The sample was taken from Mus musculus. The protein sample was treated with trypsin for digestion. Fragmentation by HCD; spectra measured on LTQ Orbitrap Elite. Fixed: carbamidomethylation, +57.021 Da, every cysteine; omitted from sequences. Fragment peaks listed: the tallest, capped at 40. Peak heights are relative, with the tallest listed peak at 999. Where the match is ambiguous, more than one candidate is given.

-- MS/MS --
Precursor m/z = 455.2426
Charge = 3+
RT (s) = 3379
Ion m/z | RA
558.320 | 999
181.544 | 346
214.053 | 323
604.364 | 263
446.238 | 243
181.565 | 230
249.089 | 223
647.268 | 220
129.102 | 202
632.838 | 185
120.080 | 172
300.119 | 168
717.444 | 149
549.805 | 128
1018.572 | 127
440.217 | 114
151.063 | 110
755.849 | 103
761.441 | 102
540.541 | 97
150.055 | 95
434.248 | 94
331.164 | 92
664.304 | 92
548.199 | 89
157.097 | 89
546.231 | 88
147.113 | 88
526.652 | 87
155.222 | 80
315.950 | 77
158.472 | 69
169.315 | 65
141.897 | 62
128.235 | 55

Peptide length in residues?
Residues: 12.

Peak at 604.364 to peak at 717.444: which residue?
They sit 113.080 apart, and that matches leucine or isoleucine (L/I) (residue mass 113.084).

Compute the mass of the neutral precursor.
Taking the proton mass 1.00728 off the m/z and then multiplying by 3 gives 1362.706 Da.

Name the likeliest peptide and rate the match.
TM[Oxidation]PSDVLEVTKK
Posterior probability: 0.99

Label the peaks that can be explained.
129.102 = y1-H2O; 147.113 = y1; 249.089 = b2; 300.119 = int. PSD; 548.199 = b5; 549.805 = y10-NH3++; 558.320 = y10++; 604.364 = y5; 647.268 = b6; 717.444 = y6; 1018.572 = y9

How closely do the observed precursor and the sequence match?
theoretical_mz=455.2428; error=-0.4 ppm.